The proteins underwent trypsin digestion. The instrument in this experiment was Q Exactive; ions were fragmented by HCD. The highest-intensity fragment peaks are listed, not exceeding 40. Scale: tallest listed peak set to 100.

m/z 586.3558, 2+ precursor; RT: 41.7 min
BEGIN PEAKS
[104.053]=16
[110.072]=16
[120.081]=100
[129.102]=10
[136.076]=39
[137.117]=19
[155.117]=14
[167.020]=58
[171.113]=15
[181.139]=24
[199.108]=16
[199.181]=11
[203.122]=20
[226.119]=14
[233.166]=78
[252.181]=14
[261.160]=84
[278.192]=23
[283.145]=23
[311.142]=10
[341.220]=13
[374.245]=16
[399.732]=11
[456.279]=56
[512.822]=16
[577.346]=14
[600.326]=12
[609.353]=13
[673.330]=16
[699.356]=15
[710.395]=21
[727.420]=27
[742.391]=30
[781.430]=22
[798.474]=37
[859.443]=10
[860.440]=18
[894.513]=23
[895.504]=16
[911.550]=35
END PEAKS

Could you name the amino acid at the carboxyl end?
Arginine (R)

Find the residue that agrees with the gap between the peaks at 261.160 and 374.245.
A gap of 113.085 fits leucine or isoleucine (L/I), residue mass 113.084.

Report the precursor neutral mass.
Evaluating 2 × (m/z − 1.00728) gives 1170.697 Da.

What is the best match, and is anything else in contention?
* FLIATGER(+6)PR(+6) 0.99

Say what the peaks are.
120.081 F immonium, 261.160 b2, 233.166 a2, 456.279 y8²⁺, 798.474 y7, 911.550 y8, 727.420 y6, 181.139 y1, 894.513 b8, 278.192 y2, 781.430 y7-NH3, 710.395 y6-NH3, 374.245 b3, 512.822 y9²⁺, 577.346 p-H2O²⁺, 609.353 y5-NH3, 399.732 y7²⁺

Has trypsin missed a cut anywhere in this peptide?
No missed cleavages.

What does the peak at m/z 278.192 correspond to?
The peak at m/z 278.192 is y2: the last 2 residues (PR), charge 1+.

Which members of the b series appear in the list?
b2, b3 and b8.

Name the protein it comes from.
Thioredoxin reductase 1, cytoplasmic (TXNRD1, Q16881), residues 307 to 316.